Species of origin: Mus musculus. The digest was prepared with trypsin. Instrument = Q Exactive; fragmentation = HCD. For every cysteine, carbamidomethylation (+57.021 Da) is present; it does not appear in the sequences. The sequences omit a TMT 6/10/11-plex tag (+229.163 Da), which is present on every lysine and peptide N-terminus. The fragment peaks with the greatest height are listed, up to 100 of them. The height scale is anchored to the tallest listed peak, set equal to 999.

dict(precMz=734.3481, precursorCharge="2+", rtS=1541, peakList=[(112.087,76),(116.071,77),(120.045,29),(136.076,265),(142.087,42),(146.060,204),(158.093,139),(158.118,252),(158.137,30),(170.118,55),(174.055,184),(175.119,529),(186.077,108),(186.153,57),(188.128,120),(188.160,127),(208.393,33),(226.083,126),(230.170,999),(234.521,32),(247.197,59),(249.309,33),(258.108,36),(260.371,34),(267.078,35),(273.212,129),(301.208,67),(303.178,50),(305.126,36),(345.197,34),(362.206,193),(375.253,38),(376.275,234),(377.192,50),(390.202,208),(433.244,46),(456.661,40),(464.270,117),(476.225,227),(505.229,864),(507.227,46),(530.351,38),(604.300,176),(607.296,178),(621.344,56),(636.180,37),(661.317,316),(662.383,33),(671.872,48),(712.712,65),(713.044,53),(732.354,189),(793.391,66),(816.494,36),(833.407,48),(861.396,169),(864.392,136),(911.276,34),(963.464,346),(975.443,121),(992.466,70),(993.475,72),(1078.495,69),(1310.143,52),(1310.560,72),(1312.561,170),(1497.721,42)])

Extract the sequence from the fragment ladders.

The precursor ion at m/z 734.3481 carries charge 2+, so its neutral mass is 1466.682 Da.

y series, read from the C-terminus, starting from water plus a proton (19.018):
y1 175.119: +156.101 = R
y2 303.178: +128.059 = Q
y(n) 607.296: +304.118 = a gap that this step does not resolve
y(n) 864.392: +257.096 = a gap, perhaps C(+57.02) + P, or E + Q
y(n) 963.464: +99.072 = V
y(n) 1078.495: +115.031 = D
The whole peptide (MH+) lies 389.19 above the last y ion, matching C(+57.02) with the terminal +229.16

b ladder from the N-terminus, baseline proton = 1.007:
b1 390.202: +389.195 = C(+57.02) with the terminal +229.16
b2 505.229: +115.027 = D
b3 604.300: +99.071 = V
b4 661.317: +57.017 = G
b5 732.354: +71.037 = A
b6 861.396: +129.042 = E
b7 975.443: +114.047 = N
Last b -> MH+ - H2O (whole peptide): 474.24 = a gap that this step does not resolve

From b 975.443, y 303.178 and the neutral mass: 190.08 = W(+3.99)

Result: CDVGAENW(kyn)QR, 1466.678 Da (calculated).

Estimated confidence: high
Marked peaks: 112.087 immonium R-NH3 | 158.093 y1-NH3+ | 175.119 y1+ | 230.170 intact tag | 258.108 int. GAE | 303.178 y2+ | 305.126 int. NW(kyn) | 362.206 a1+ | 390.202 b1+ | 476.225 y3-NH3+ | 505.229 b2+ | 604.300 b3+ | 607.296 y4+ | 661.317 b4+ | 732.354 b5+ | 833.407 a6+ | 861.396 b6+ | 864.392 y7+ | 963.464 y8+ | 975.443 b7+ | 1078.495 y9+